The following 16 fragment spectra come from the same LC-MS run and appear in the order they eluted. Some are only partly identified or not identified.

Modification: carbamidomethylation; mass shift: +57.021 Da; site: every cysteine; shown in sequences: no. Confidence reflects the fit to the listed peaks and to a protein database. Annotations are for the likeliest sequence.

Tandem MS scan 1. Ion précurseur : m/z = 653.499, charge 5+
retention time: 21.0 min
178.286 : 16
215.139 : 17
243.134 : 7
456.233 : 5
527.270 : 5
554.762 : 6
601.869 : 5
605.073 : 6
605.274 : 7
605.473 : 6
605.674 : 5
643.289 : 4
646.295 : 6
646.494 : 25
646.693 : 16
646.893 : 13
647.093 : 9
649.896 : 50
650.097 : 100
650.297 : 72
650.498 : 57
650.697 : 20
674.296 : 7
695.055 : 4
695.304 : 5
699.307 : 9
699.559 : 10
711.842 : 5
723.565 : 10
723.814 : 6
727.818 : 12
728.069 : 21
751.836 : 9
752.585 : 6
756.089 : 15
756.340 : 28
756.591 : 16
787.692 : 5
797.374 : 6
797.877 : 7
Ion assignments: 215.139 a2+; 243.134 b2+; 456.233 y4+; 527.270 y5+; 554.762 y10++; 605.073 y29^5; 605.274 y29^5 13C; 605.473 y29^5 13C2; 605.674 y29^5 13C3; 649.896 precursor-H2O^5; 650.097 precursor-NH3^5; 650.297 precursor-NH3^5 13C; 650.498 precursor-NH3^5 13C2; 650.697 precursor-NH3^5 13C3; 711.842 y14++; 756.340 b7-NH3+; 797.374 y16++; 797.877 y16++ 13C
First choice: EILNTDSMHYHGSNAGNGGTVHSDEIASHGR, probability 60%

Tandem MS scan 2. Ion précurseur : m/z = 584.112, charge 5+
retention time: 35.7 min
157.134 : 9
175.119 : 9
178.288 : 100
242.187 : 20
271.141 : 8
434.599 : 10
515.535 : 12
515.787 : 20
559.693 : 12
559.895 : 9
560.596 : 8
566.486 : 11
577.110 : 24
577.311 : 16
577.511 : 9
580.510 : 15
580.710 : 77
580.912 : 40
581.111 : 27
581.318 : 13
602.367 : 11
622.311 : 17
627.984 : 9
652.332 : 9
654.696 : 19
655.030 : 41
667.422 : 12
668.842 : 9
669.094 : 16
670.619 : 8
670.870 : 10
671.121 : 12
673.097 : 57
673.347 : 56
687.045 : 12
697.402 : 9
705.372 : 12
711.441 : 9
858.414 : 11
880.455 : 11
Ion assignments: 175.119 y1+; 580.510 precursor-H2O^5; 580.710 precursor-NH3^5; 580.912 precursor-NH3^5 13C; 581.111 precursor-NH3^5 13C2; 602.367 y10-NH3++; 654.696 y17+++; 655.030 y17+++ 13C; 667.422 y11++; 687.045 y18+++; 858.414 b7+
First choice: VKTNYDHPSAMDHSLLLEHLQALKR, probability 60%

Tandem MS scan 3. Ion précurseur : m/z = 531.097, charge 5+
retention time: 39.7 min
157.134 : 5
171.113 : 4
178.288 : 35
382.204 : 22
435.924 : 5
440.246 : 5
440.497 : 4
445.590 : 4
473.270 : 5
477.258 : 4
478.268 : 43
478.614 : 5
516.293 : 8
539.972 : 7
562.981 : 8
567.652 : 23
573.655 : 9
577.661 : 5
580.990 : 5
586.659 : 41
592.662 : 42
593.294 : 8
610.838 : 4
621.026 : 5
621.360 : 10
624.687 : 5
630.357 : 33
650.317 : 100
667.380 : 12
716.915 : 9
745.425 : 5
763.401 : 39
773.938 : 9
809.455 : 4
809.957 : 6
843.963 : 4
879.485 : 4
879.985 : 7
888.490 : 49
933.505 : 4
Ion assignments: 171.113 internal VA; 382.204 y7++; 477.258 b8++; 478.268 y4+; 516.293 b15+++; 539.972 b16+++; 573.655 b17+++; 592.662 b18+++; 593.294 y5+; 610.838 b11++; 630.357 b19+++; 650.317 y6+; 667.380 b12++; 716.915 b13++; 745.425 b14++; 763.401 y7+; 773.938 b15++; 809.455 b16++; 809.957 b16++ 13C; 879.485 b18-H2O++; 879.985 b18-H2O++ 13C; 888.490 b18++; 933.505 y9+
First choice: RFQQAGHKPVALVGGATGLIGDPSFK, probability 99%
PTMs: none
Calculated monoisotopic mass: 2650.4344 Da
Bonds covered: 13 of 25
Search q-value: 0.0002
Order not shown by the fragments: R1-K8, P9-A11, P23-K26

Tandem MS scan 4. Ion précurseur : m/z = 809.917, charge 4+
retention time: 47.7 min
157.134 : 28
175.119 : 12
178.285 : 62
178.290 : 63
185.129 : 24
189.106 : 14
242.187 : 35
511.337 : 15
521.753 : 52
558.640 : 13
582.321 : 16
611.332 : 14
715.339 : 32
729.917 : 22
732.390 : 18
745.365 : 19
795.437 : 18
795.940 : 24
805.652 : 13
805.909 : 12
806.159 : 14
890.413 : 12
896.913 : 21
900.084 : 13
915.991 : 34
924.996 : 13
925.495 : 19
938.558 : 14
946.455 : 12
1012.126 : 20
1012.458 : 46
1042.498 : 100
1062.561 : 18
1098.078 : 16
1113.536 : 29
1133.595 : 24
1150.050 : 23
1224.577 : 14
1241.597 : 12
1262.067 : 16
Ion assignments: 157.134 internal AI-CO; 185.129 internal AI; 511.337 b5+; 521.753 y9++; 729.917 b13++; 732.390 b20+++; 745.365 y6+; 795.437 b14++; 795.940 b14++ 13C; 805.652 precursor-NH3++++; 805.909 precursor-NH3++++ 13C; 806.159 precursor-NH3++++ 13C2; 915.991 b17-H2O++; 924.996 b17++; 925.495 b17++ 13C; 938.558 b9+; 1042.498 y9+; 1062.561 b19++; 1098.078 b20++; 1113.536 y10+; 1150.050 y20++; 1224.577 y11-NH3+; 1241.597 y11+
First choice: RVAAIQNGKPIFYMTASFQAPEAGFEHQK, probability 90%
PTMs: none
Calculated monoisotopic mass: 3235.6237 Da
Bonds covered: 9 of 28
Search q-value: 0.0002
Order not shown by the fragments: R1-I5, Q6-K9, P10-Y13, T15-S17, P21-A23, G24-K29

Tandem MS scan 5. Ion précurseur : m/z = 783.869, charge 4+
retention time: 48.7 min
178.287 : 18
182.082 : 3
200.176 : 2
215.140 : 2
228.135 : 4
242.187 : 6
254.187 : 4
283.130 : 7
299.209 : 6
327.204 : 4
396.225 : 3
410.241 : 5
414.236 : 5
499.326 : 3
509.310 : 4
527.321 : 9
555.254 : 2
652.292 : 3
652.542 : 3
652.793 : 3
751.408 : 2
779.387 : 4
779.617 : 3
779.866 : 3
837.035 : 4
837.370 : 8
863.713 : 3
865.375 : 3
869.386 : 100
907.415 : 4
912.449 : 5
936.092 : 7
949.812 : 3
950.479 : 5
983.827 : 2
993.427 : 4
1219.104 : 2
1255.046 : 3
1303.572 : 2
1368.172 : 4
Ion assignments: 228.135 b3+; 299.209 a4+; 327.204 b4+; 396.225 b5-H2O+; 414.236 b5+; 499.326 a6+; 509.310 b6-H2O+; 527.321 b6+; 555.254 y9++; 779.617 precursor-NH3++++; 779.866 precursor-NH3++++ 13C; 837.035 y22+++; 837.370 y22+++ 13C; 869.386 y23+++; 936.092 y25+++; 1255.046 y22++; 1303.572 y23++
First choice: IGGVSLPPYDSLNLGAHCGDNPDHVEENR, probability 60%

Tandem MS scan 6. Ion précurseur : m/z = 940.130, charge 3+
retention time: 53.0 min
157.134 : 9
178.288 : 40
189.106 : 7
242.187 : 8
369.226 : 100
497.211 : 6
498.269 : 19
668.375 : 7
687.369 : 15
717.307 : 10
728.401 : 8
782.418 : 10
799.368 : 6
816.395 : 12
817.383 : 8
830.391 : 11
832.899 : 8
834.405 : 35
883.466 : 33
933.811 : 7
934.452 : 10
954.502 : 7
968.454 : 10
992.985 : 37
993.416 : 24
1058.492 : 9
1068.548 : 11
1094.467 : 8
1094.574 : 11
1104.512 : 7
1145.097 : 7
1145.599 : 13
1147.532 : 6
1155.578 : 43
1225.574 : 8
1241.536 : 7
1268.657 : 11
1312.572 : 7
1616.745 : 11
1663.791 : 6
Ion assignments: 369.226 y3+; 498.269 y4+; 668.375 y6+; 687.369 b7+; 782.418 y7+; 816.395 b8-H2O+; 817.383 b8-NH3+; 834.405 b8+; 883.466 y8+; 934.452 precursor-NH3+++; 954.502 y9+; 992.985 y19++; 1068.548 y10+; 1147.532 b11+; 1155.578 y11+; 1268.657 y12+; 1663.791 b16+
First choice: NSTLSALM[+15.9949]PSETSSQISNATNGIEPPR, probability 90%
PTMs: oxidation on M8
Calculated monoisotopic mass: 2817.3451 Da
Bonds covered: 12 of 26
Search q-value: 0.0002
Order not shown by the fragments: N1-L7, P9-E11, T12-Q15, G22-I23, P25-R27

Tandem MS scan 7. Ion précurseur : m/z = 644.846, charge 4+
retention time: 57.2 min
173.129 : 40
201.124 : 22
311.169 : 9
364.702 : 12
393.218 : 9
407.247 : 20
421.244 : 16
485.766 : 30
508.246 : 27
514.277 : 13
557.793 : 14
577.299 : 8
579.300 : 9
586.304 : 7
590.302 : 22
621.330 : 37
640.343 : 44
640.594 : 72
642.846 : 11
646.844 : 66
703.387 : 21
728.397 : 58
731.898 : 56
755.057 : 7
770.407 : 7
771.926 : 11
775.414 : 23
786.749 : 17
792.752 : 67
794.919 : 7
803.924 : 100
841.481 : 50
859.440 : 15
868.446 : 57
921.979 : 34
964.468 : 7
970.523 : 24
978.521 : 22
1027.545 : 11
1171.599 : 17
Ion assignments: 173.129 a2+; 201.124 b2+; 311.169 y5++; 364.702 b6++; 393.218 y3+; 421.244 b7++; 485.766 b8++; 508.246 y4+; 514.277 b9++; 557.793 b10++; 577.299 b11-H2O++; 579.300 y16+++; 586.304 b11++; 590.302 y10++; 621.330 y5+; 640.343 precursor-H2O++++; 640.594 precursor-NH3++++; 642.846 b12++; 646.844 y11++; 703.387 y12++; 728.397 b6+; 731.898 y13++; 755.057 y20+++; 771.926 y15-CH4SO++; 775.414 y14++; 792.752 y21+++; 794.919 y15-H2O++; 803.924 y15++; 841.481 b7+; 859.440 y16-H2O++; 868.446 y16++; 921.979 b17++; 964.468 y8+; 970.523 b8+; 978.521 b18++; 1027.545 b9+; 1171.599 b11+
First choice: SLLREEIEGSGILSKDDIIDVM[+15.9949]K, probability 99%
PTMs: oxidation on M22
Calculated monoisotopic mass: 2575.3415 Da
Bonds covered: 15 of 22
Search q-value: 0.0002
Order not shown by the fragments: S1-L2, R4-E6, S14-K15, V21-K23

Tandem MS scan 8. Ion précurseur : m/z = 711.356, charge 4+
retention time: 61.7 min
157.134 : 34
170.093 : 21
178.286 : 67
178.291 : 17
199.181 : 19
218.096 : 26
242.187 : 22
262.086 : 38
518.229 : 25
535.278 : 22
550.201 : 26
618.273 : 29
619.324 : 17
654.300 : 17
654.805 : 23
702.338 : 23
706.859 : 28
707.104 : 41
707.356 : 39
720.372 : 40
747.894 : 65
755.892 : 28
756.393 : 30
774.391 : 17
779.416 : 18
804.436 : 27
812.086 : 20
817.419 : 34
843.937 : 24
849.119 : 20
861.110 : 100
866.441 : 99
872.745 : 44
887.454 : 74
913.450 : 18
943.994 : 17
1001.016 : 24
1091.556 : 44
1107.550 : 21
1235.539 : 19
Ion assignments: 262.086 b2+; 618.273 b10++; 619.324 y6+; 707.104 precursor-NH3++++; 707.356 precursor-NH3++++ 13C; 747.894 y14++; 774.391 y21+++; 804.436 y15++; 812.086 y22+++; 861.110 y23+++; 913.450 b8-CH4SO+; 1091.556 y10+; 1235.539 b10+
First choice: NM[+15.9949]FIRPSDEELAGFKPDFIVMNGAK, probability 90%
PTMs: oxidation on M2
Calculated monoisotopic mass: 2841.3830 Da
Bonds covered: 7 of 24
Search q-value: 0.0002
Order not shown by the fragments: N1-M2, R5-E10, A12-K15, P16-I19, V20-K25

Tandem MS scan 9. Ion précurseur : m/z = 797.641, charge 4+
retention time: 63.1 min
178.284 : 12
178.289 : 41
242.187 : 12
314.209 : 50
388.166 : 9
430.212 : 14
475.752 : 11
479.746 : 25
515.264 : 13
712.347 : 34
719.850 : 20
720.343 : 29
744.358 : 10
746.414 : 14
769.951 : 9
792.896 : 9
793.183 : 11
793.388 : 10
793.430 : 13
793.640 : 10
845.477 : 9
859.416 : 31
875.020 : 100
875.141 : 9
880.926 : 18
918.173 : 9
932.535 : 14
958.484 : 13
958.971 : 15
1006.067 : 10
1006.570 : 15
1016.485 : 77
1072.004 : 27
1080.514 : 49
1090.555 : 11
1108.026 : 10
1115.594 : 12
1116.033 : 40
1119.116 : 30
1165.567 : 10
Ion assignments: 388.166 b3+; 712.347 b7+; 793.388 precursor-NH3++++; 793.640 precursor-NH3++++ 13C; 859.416 b8+; 880.926 y14++; 958.484 b9+; 958.971 y16++
First choice: CLNPGGIFVAQNGVCFLQQEEAIDSHRK, probability 90%
PTMs: only the fixed ones
Calculated monoisotopic mass: 3186.5339 Da
Bonds covered: 6 of 27
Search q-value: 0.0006
Order not shown by the fragments: C1-N3, P4-I7, A10-N12, G13-V14, C15-K28

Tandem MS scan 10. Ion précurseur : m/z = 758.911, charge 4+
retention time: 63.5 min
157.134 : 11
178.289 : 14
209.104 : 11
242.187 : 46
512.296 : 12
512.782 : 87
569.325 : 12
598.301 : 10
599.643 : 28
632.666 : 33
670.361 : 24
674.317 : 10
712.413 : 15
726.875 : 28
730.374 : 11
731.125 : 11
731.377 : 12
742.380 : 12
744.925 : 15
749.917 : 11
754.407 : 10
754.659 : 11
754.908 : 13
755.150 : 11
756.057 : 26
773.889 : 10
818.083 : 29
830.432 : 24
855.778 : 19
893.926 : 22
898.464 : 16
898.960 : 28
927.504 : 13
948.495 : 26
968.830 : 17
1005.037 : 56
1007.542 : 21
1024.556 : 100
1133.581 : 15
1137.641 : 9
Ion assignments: 209.104 b2+; 512.296 y4+; 512.782 y10++; 569.325 y11++; 598.301 b5+; 599.643 b16+++; 632.666 b17+++; 670.361 b18+++; 712.413 y6+; 754.407 precursor-H2O++++; 754.659 precursor-NH3++++; 754.908 precursor-NH3++++ 13C; 773.889 b14++; 830.432 b15++; 898.960 b16++; 927.504 y9+; 948.495 b17++; 1005.037 b18++; 1024.556 y10+; 1137.641 y11+
First choice: HAEFLAQDDGVIHLLHVLPGSASLSLHR, probability 90%
PTMs: none
Calculated monoisotopic mass: 3031.5992 Da
Bonds covered: 10 of 27
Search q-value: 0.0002
Order not shown by the fragments: H1-A2, E3-L5, A6-L14, G20-A22, S23-L24, S25-R28

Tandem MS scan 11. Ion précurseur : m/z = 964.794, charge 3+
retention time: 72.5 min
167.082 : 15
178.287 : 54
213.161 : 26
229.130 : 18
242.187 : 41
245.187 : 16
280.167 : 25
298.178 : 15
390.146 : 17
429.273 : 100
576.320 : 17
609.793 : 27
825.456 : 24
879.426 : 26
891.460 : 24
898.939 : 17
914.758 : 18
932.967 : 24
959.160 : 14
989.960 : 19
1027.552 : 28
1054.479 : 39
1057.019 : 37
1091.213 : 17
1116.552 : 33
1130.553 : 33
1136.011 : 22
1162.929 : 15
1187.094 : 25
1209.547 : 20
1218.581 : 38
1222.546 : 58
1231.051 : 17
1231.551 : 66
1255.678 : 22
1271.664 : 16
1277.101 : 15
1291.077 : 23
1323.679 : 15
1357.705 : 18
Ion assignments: 879.426 y16++; 1057.019 y20++; 1130.553 y21++; 1187.094 y22++; 1218.581 b12-H2O+
First choice: DGEAFLFGANITPM[+15.9949]AVASTHVVCDPTR, probability 60%

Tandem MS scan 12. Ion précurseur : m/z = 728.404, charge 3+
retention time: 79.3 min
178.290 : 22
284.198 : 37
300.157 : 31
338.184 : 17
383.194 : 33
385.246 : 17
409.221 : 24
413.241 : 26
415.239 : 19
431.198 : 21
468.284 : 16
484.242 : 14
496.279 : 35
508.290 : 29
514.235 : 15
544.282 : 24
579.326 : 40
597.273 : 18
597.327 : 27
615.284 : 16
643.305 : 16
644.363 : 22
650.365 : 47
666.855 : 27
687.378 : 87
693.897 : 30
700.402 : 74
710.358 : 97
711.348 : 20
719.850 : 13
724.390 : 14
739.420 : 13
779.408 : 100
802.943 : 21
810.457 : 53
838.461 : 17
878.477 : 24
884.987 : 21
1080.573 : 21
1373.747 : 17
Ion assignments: 284.198 b3+; 300.157 internal VEA; 338.184 y2+; 409.221 y3+; 415.239 b4+; 496.279 internal PPVTT; 508.290 y4+; 579.326 y5+; 650.365 y6+; 687.378 y13++; 739.420 b7+; 779.408 y7+; 810.457 b8+; 878.477 y8+; 884.987 y17++; 1080.573 y10+; 1373.747 y13+
First choice: AIVMPNLAPPVTTVEAAVAYR, probability 99%
PTMs: none
Calculated monoisotopic mass: 2182.1820 Da
Bonds covered: 12 of 20
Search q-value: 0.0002
Order not shown by the fragments: A1-V3, P5-L7, P9-V11, Y20-R21

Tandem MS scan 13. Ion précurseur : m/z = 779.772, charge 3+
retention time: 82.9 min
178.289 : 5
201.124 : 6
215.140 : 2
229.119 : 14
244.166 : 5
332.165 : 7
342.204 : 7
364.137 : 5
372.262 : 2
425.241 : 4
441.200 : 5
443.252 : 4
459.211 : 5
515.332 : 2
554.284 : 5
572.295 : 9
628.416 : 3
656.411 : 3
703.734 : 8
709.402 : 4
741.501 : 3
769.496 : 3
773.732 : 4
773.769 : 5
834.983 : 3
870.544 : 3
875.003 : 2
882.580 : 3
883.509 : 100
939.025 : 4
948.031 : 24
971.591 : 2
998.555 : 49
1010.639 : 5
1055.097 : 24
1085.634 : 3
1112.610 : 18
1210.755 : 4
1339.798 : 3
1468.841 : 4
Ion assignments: 201.124 a2+; 215.140 internal IT; 229.119 b2+; 244.166 y2+; 342.204 b3+; 372.262 y3+; 425.241 b4-H2O+; 443.252 b4+; 459.211 internal DITE; 554.284 b5-H2O+; 572.295 b5+; 656.411 y6+; 703.734 y19+++; 769.496 y7+; 773.769 precursor-H2O+++; 834.983 y15++; 875.003 y16-NH3++; 882.580 y8+; 883.509 y16++; 939.025 y17-H2O++; 948.031 y17++; 998.555 y18++; 1010.639 y9+; 1055.097 y19++; 1112.610 y20++; 1210.755 y11+; 1339.798 y12+; 1468.841 y13+
First choice: IDITEPSIEETVQIINGLKPK, probability 99%
PTMs: none
Calculated monoisotopic mass: 2336.2839 Da
Bonds covered: 15 of 20
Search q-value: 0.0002
Order not shown by the fragments: S7-I8, T11-V12, N16-L18, P20-K21

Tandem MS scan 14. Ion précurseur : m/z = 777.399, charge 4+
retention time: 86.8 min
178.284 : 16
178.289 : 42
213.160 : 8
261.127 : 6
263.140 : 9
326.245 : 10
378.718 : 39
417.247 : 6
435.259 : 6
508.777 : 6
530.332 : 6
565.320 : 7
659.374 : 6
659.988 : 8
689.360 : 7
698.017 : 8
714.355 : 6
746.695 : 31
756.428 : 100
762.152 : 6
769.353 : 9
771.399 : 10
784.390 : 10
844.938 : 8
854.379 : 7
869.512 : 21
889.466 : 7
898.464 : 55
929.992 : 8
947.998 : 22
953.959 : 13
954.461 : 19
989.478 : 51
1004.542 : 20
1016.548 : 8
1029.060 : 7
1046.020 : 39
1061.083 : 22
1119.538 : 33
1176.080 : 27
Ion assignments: 261.127 internal LM[+15.9949]; 378.718 y6++; 417.247 y3+; 435.259 y7++; 508.777 y8++; 530.332 y4+; 565.320 y9++; 659.374 y5+; 659.988 b18+++; 746.695 b20+++; 756.428 y6+; 784.390 b21+++; 869.512 y7+; 953.959 b17++; 954.461 b17++ 13C; 989.478 b18++; 1016.548 y8+; 1046.020 b19++; 1119.538 b20++; 1176.080 b21++
First choice: DASHYQQGQGTQLLHEIALM[+15.9949]LPELLER, probability 90%
PTMs: oxidation on M20
Calculated monoisotopic mass: 3105.5553 Da
Bonds covered: 8 of 26
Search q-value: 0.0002
Order not shown by the fragments: D1-I17, L25-R27

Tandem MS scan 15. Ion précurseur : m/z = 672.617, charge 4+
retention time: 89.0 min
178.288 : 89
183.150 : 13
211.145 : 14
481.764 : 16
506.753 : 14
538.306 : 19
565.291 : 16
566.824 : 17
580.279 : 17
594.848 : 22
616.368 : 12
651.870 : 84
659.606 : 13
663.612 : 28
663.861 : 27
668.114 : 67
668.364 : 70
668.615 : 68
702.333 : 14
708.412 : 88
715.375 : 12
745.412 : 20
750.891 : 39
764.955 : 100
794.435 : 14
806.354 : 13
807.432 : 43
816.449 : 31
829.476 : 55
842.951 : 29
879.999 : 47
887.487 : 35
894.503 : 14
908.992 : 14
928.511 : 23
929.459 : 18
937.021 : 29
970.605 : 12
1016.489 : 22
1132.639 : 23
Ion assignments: 481.764 y7++; 506.753 b9-H2O++; 538.306 y8++; 580.279 b10++; 594.848 y9++; 651.870 y10++; 668.114 precursor-H2O++++; 668.364 precursor-NH3++++; 668.615 precursor-NH3++++ 13C; 702.333 b6+; 708.412 y11++; 764.955 y12++; 829.476 y13++; 879.999 y14++; 928.511 y15-NH3++; 929.459 b8+; 937.021 y15++
First choice: EKSVEELNTELLNLLREQFNLR, probability 90%
PTMs: none
Calculated monoisotopic mass: 2686.4290 Da
Bonds covered: 10 of 21
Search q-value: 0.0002
Order not shown by the fragments: E1-E6, R16-R22

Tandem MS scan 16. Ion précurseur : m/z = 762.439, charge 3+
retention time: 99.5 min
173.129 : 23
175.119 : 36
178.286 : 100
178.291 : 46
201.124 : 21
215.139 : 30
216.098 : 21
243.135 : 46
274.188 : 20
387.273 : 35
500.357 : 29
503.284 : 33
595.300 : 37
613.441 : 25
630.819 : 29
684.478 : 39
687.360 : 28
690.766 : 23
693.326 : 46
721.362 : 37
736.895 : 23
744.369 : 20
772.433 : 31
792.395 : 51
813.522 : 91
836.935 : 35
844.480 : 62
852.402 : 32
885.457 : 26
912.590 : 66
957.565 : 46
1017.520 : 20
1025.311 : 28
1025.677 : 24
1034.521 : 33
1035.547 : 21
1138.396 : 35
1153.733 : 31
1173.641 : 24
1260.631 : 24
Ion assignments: 175.119 y1+; 387.273 y3+; 500.357 y4+; 613.441 y5+; 684.478 y6+; 813.522 y7+; 912.590 y8+; 1025.677 y9+; 1153.733 y11+; 1260.631 b13+
First choice: TTLLM[+15.9949]ATGQQAGALVEALLVLR, probability 90%
PTMs: oxidation on M5
Calculated monoisotopic mass: 2284.2825 Da
Bonds covered: 9 of 21
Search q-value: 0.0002
Order not shown by the fragments: T1-A11, G12-A13, V20-L21

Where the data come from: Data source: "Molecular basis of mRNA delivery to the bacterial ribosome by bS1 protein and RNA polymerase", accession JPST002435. organism=Escherichia coli. Recorded for this sample: fraction: peptide SEC fraction 7. Digest: trypsin. Setup: Orbitrap Fusion Lumos, HCD.